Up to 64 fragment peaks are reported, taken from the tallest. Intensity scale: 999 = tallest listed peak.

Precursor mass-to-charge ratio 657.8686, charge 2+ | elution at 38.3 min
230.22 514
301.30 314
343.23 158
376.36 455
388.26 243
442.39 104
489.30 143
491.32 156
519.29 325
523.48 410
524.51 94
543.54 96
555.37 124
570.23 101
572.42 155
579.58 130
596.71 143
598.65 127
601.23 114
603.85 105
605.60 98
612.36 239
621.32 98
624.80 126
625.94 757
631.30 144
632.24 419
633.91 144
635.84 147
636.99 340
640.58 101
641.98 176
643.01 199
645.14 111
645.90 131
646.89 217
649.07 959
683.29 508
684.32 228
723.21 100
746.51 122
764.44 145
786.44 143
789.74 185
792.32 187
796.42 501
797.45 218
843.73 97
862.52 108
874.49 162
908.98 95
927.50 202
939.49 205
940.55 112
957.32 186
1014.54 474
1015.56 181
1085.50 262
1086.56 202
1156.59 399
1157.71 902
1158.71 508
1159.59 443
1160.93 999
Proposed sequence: [TMT6plex]-ASMLC[Carbamidomethyl]FK[TMT6plex], probability 0.99
Modifications: a TMT 6/10/11-plex tag on the N-terminus, carbamidomethylation on C5 and a TMT 6/10/11-plex tag on K7
Molecular formula: C53[13C]8H101N11[15N]2O14S2
Error: -1.1 ppm
Intensity explained: 39%
Backbone bonds with an ion: 6 of 6
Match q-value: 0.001
Protein's organism: Homo sapiens
Measured neutral mass: 1313.723 Da
Matched peaks:
230.22 514 ?
301.30 314 b(1)
343.23 158 ?
376.36 455 y(1)
388.26 243 b(2)
442.39 104 ?
489.30 143 ?
491.32 156 a(3)
519.29 325 b(3)
523.48 410 y(2)
524.51 94 y(2) isotope
543.54 96 ?
555.37 124 ?
570.23 101 ?
572.42 155 ?
579.58 130 ?
596.71 143 ?
598.65 127 ?
601.23 114 ?
603.85 105 ?
605.60 98 ?
612.36 239 ?
621.32 98 ?
624.80 126 ?
625.94 757 ?
631.30 144 ?
632.24 419 b(4)
633.91 144 ?
635.84 147 ?
636.99 340 ?
640.58 101 ?
641.98 176 ?
643.01 199 ?
645.14 111 ?
645.90 131 ?
646.89 217 ?
649.07 959 prec-H2O++
683.29 508 y(3)
684.32 228 y(3) isotope
723.21 100 ?
746.51 122 ?
764.44 145 a(5)
786.44 143 ?
789.74 185 ?
792.32 187 b(5)
796.42 501 y(4)
797.45 218 y(4) isotope
843.73 97 ?
862.52 108 ?
874.49 162 ?
908.98 95 ?
927.50 202 y(5)
939.49 205 b(6)
940.55 112 b(6) isotope
957.32 186 ?
1014.54 474 y(6)
1015.56 181 y(6) isotope
1085.50 262 ?
1086.56 202 ?
1156.59 399 ?
1157.71 902 ?
1158.71 508 ?
1159.59 443 ?
1160.93 999 ?

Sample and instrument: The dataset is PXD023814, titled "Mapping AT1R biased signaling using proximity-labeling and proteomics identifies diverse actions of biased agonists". Derived from Homo sapiens. Sample conditions: material: cells (streptavidin-enriched proximity-labeled proteins); genotype: doxycycline-inducible AT1R-APEX overexpression; extract: biotin-streptavidin enrichment; method: TMT multiplexed labeling, Orbitrap. Enzyme used for proteolysis: trypsin. Fragmentation type: CID. Fragment masses are of low resolution, good to about 0.5 m/z.